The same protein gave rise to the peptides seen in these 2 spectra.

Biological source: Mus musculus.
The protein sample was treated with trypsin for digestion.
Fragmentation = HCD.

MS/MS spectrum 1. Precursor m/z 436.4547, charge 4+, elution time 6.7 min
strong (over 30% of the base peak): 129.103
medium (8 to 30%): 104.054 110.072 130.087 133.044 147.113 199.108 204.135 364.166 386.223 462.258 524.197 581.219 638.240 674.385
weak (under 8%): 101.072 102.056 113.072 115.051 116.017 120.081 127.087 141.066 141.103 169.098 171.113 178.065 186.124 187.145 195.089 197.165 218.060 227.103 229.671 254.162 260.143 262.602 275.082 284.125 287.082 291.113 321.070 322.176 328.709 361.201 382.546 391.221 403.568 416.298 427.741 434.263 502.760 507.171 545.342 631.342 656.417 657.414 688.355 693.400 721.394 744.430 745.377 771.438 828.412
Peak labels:
- y1+, 147.113
- y2+, 204.135
- y3+, 364.166
- y4+, 524.197
- y4++, 262.602
- y5+, 581.219
- y5++, 291.113
- y6+, 638.240
- b2+, 260.143
- b6+, 721.394
- b6++, 361.201
- b9++, 502.760
- y1-H2O+, 129.103
- y1-NH3+, 130.087
- y2-H2O+, 186.124
- y4-NH3+, 507.171
- a6+, 693.400
- internal GGC[Carbamidomethyl], 275.082
- internal PEG, 284.125
- internal PRH, 391.221
- internal PRHA, 462.258
- internal PRHAPE, 688.355
- E immonium, 102.056
- M immonium, 104.054
- H immonium, 110.072
- C(cam) immonium, 133.044
Likeliest peptide: MKPRHAPEGTGGC[Carbamidomethyl]C[Carbamidomethyl]GK
Estimated confidence: secure, 99%
Other candidates: none in contention

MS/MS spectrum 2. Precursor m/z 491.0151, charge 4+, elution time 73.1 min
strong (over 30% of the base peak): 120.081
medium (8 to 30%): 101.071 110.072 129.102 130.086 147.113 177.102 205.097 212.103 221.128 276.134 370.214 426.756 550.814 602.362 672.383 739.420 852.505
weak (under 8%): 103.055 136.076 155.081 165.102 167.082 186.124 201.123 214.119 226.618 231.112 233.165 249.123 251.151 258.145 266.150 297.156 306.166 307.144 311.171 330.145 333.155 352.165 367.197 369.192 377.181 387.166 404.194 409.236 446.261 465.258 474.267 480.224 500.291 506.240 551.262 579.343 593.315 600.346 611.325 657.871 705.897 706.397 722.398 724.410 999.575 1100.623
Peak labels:
- y1+, 147.113
- y5+, 602.362
- y6+, 739.420
- y6++, 370.214
- y7+, 852.505
- y7++, 426.756
- y8+, 999.575
- y8++, 500.291
- y9+, 1100.623
- y9++, 550.814
- y10++, 600.346
- y12++, 705.897
- b2+, 205.097
- b3+, 352.165
- b4+, 480.224
- b5+, 551.262
- y1-H2O+, 129.102
- y1-NH3+, 130.086
- y2-H2O+, 258.145
- y6-NH3+, 722.398
- a2+, 177.102
- internal NV-CO, 186.124
- internal VT, 201.123
- internal PN, 212.103
- internal NV, 214.119
- internal TF-CO, 221.128
- internal TF-H2O, 231.112
- internal TF, 249.123
- internal LH, 251.151
- internal FQ, 276.134
- internal QAP, 297.156
- internal PNV, 311.171
- internal GFQ, 333.155
- internal GFQA, 404.194
- Q immonium, 101.071
- H immonium, 110.072
- F immonium, 120.081
- y12++ iso1, 706.397
Likeliest peptide: FGFQAPNVTFLHGRIEK
Estimated confidence: secure, 99%
Other candidates: none in contention

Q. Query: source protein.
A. Arsenite methyltransferase (As3mt, Q91WU5).

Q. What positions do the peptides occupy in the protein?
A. FGFQAPNVTFLHGRIEK (123-139), MKPRHAPEGTGGCCGK (357-372).

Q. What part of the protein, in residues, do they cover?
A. Residue count: 33 covered of 376 total (9%).